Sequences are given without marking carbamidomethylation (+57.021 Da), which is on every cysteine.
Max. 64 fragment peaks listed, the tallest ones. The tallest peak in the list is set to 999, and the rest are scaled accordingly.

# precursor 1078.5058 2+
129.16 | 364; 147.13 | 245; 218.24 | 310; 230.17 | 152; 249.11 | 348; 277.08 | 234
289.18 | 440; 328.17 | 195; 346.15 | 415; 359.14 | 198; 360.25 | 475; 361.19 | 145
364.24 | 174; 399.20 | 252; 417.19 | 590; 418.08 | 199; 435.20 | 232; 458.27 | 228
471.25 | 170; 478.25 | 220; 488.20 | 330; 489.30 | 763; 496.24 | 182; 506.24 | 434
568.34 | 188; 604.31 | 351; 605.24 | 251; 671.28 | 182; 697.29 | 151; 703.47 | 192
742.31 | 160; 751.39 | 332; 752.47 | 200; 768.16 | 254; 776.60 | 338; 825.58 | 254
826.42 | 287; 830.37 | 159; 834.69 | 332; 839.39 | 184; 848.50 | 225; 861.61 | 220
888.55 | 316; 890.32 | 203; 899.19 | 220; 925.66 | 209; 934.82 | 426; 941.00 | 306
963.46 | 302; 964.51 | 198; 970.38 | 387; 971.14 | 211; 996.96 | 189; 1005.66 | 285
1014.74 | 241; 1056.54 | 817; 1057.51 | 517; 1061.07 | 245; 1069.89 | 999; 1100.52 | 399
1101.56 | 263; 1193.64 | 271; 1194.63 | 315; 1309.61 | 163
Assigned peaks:
  147.13 y1 +K
  218.24 y2 +A
  289.18 y3 +A
  360.25 y4 +A
  489.30 y5 +E
  604.31 y6 +D
  751.39 y7 +F
  888.55 y8 +H
  1056.54 y10 +PA
  1193.64 y11 +H
  776.60 y14++ +KDD
  861.61 y16++ +AV
  277.08 b2 +EF
  364.24 b3 +S
  435.20 b4 +A
  506.24 b5 +A
  848.50 b8 +VKD
  963.46 b9 +D
  1100.52 b10 +H
  129.16 y1-H2O
  471.25 y5-H2O
  346.15 b3-H2O
  417.19 b4-H2O
  488.20 b5-H2O
  830.37 b8-H2O
  249.11 a2
  478.25 a5
  703.47 b13++ or y13-H2O++
  1069.89 parent-H2O++
  361.19 y4 iso1
  418.08 b4-H2O iso1
  752.47 y7 iso1
  964.51 b9 iso1
  1057.51 y10 iso1
  1101.56 b10 iso1
Peptide matches:
1. EFSAAVKDDHPAHFDEAAAK (prob. 0.99)
Mods: none | Molecular formula: C95H138N26O32 | Monoisotopic mass: 2154.9970 Da | Precursor mass error: +0.0 ppm | Matched intensity: 64% | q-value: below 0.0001 | Species: Mycolicibacterium smegmatis | Neutral mass: 2154.997 Da | Order taken from the database: E1-F2, K7-D8, P11-A12

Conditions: This one is from Mycolicibacterium smegmatis. Experimental condition: material: whole cells; medium: Middlebrook 7H9; time: mid-exponential phase (OD600 0.8); genotype: nagA deletion mutant. The protease used was trypsin. The mass spectrometer was Orbitrap Fusion. Low-resolution MS/MS; allow 0.5 m/z on fragment masses.